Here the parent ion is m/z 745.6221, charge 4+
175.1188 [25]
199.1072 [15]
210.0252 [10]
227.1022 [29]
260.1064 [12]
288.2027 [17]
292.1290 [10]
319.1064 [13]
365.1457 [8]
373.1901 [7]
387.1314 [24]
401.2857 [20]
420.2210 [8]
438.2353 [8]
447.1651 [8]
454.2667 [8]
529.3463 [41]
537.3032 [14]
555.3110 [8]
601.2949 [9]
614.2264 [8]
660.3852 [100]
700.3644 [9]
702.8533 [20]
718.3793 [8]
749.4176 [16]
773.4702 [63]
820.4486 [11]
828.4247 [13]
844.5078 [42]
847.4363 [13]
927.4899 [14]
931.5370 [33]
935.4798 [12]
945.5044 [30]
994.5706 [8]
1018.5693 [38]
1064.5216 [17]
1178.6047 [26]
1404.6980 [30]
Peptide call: VSGPLTYQVLAQC[Carbamidomethyl]GTPEC[Carbamidomethyl]SSAIMQILR
ID confidence: 0.99
PTMs: carbamidomethylation on C13 and carbamidomethylation on C18; Chemical formula: C127H211N35O41S3; Error: -2.4 ppm; Bonds covered: 15 of 26; Order not fixed by the main ion series: V1-L5, Q8-V9, L10-T15, P16-E17
Identified fragments: 660.3852 (y5), 773.4702 (y6), 844.5078 (y7), 529.3463 (y4), 1018.5693 (y9), 931.5370 (y8), 1404.6980 (y12), 945.5044 (b9), 227.1022 (internal PE), 1178.6047 (y10), 175.1188 (y1), 387.1314 (internal PEC[Carbamidomethyl]), 702.8533 (y12 2+), 401.2857 (y3), 288.2027 (y2), 199.1072 (internal TP), 537.3032 (b6-H2O), 927.4899 (b9-H2O), 319.1064 (internal C[Carbamidomethyl]GT), 828.4247 (b8-H2O), 260.1064 (internal MQ), 292.1290 (internal YQ), 700.3644 (b7-H2O), 718.3793 (b7), 454.2667 (b5), 555.3110 (b6), 447.1651 (internal QC[Carbamidomethyl]GT), 373.1901 (internal IMQ)

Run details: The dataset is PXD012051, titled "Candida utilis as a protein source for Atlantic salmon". Sample organism: Salmo salar. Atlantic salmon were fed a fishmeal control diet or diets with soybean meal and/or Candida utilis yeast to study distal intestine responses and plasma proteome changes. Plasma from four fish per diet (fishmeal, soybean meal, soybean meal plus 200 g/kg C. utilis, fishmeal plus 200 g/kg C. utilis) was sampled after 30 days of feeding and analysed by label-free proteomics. Experimental condition: material: blood plasma. Peptides were produced with trypsin as the protease. Run on Q Exactive.